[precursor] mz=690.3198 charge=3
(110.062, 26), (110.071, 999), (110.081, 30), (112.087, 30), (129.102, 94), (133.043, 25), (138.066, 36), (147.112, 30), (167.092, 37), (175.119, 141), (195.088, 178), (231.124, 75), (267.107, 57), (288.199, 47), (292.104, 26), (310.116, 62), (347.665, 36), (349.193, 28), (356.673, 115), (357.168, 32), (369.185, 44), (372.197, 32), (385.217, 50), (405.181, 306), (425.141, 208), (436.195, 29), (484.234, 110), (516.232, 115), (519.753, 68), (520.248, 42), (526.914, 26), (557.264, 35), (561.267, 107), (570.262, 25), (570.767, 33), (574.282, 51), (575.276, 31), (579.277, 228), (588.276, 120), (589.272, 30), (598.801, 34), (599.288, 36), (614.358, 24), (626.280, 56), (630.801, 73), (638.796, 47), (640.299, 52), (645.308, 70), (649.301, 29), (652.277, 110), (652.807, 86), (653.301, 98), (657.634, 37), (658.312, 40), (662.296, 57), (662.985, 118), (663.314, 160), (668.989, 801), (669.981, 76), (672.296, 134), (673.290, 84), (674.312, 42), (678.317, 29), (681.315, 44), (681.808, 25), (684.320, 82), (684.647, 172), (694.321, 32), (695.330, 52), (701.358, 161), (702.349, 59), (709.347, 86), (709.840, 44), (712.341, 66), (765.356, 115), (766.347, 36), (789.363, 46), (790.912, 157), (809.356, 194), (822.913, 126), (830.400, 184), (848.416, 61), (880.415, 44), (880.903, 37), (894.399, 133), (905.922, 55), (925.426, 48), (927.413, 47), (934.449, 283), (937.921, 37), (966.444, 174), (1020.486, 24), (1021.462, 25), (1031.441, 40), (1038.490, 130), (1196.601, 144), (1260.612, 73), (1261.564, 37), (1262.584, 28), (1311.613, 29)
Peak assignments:
  175.119 y1
  436.195 y3
  652.277 y5
  765.356 y6
  894.399 y7
  1031.441 y8
  516.232 y8++
  1260.612 y10
  630.801 y10++
  822.913 y13++
  880.415 y14++
  937.921 y15++
  966.444 y16++
  195.088 b2
  310.116 b3
  425.141 b4
  694.321 b6
  347.665 b6++
  809.356 b7
  405.181 b7++
  1038.490 b9
  519.753 b9++
  588.276 b10++
  652.807 b11++
  709.347 b12++
  372.197 y3-CH4SO
  701.358 y6-CH4SO
  830.400 y7-CH4SO
  484.234 y8-CH4SO++
  1196.601 y10-CH4SO
  598.801 y10-CH4SO++
  790.912 y13-CH4SO++
  934.449 y16-CH4SO++
  292.104 b3-H2O
  1020.486 b9-H2O
  1021.462 b9-NH3
  579.277 b10-H2O++
  167.092 a2
  668.989 precursor-CH4SO+++
  684.320 precursor-H2O+++
  684.647 precursor-NH3+++
  267.107 int HE
  385.217 int DLR
  110.071 imm(H)
  112.087 imm(R-NH3)
Likeliest peptide: HGDDLRN(+0.98)TKHEISEM(+15.99)NR
How sure: 99%
Other candidates: -
Precursor mass error: -0.8 ppm | Cleavages seen: 12 of 16 | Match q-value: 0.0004 | Protein match: Keratin, type II cytoskeletal 5 (KRT5, P13647) | Residues: 375-391 | Taxon: Homo sapiens

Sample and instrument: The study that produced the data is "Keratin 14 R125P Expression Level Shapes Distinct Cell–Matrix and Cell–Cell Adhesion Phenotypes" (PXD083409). The sample material stems from Homo sapiens. Conditions of this sample: material: integrin adhesion complexes from keratinocytes; time: 72 h culture; extract: DTBP-crosslinked integrin adhesion complex isolation, in-gel trypsin digestion. The digestion used trypsin. Acquisition was done on Q Exactive HF.